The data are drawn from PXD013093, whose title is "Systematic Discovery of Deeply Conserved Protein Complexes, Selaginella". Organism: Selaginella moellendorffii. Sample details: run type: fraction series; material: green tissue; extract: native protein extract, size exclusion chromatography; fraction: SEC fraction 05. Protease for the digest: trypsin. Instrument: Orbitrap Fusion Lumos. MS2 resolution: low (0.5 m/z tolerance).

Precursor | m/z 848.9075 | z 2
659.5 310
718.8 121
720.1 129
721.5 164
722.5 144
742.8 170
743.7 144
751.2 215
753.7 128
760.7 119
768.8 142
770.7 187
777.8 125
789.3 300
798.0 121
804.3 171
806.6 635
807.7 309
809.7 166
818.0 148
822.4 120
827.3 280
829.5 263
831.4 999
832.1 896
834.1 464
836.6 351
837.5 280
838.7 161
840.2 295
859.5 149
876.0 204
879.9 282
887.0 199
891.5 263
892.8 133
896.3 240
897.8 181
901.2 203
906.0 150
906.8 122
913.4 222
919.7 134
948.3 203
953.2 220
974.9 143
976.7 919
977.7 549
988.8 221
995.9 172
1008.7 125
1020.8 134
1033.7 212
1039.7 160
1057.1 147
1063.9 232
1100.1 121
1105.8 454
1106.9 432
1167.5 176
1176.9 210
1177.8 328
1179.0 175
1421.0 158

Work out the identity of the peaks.
y5	659.5
y6	806.6
y7	919.7
y8	976.7
y9	1105.8
y10	1176.9
y12	1421.0
b6	721.5
b8	891.5
parent-H2O(2+)	840.2
y6+i	807.7
y8+i	977.7

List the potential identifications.
EFDEAEGLFEELLR
Match confidence: 99%

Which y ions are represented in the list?
y5, y6, y7, y8, y9, y10 and y12.